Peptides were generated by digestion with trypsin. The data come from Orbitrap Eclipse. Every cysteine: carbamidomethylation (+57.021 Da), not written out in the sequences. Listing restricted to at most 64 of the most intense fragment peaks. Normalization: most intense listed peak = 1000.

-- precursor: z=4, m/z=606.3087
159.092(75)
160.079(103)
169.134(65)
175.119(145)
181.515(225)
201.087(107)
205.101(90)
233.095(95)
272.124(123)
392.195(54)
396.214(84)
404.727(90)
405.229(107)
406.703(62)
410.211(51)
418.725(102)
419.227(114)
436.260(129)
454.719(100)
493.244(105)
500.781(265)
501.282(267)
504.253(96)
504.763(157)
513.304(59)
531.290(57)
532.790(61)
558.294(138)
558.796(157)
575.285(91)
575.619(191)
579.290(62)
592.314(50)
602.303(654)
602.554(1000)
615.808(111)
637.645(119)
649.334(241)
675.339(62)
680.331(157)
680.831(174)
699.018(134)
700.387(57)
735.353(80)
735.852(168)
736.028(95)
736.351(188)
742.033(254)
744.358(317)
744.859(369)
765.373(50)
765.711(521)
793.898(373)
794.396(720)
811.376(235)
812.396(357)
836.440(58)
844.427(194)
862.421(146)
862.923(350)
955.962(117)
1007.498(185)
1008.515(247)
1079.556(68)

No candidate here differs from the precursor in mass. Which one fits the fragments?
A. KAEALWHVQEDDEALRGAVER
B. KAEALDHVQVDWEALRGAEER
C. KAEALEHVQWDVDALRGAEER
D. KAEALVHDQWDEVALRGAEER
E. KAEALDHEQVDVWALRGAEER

A; KAEALWHVQEDDEALRGAVER.

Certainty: 0.99
Explained peaks: 175.119 = y1 | 531.290 = y5 | 436.260 = y8(2+) | 500.781 = y9(2+) | 558.294 = y10(2+) | 615.808 = y11(2+) | 680.331 = y12(2+) | 744.358 = y13(2+) | 793.898 = y14(2+) | 862.421 = y15(2+) | 575.285 = y15(3+) | 765.373 = y20(3+) | 513.304 = b5 | 836.440 = b7 | 418.725 = b7(2+) | 735.353 = y13-H2O(2+) | 735.852 = y13-NH3(2+) | 410.211 = b7-NH3(2+) | 272.124 = internal AEA | 159.092 = immonium W | 501.282 = y9(2+)+i | 558.796 = y10(2+)+i | 680.831 = y12(2+)+i | 736.351 = y13-NH3(2+)+i | 744.859 = y13(2+)+i
Probably mixed in: MTLEGHAAPVYGVCVSK, 3+, precursor 606.96. Ions: 233.095 = b2 | 493.244 = y4 | 592.314 = y5 | 649.334 = y6 | 811.376 = b8 | 812.396 = y7 | 1007.498 = b10 | 1008.515 = y9 | 1079.556 = y10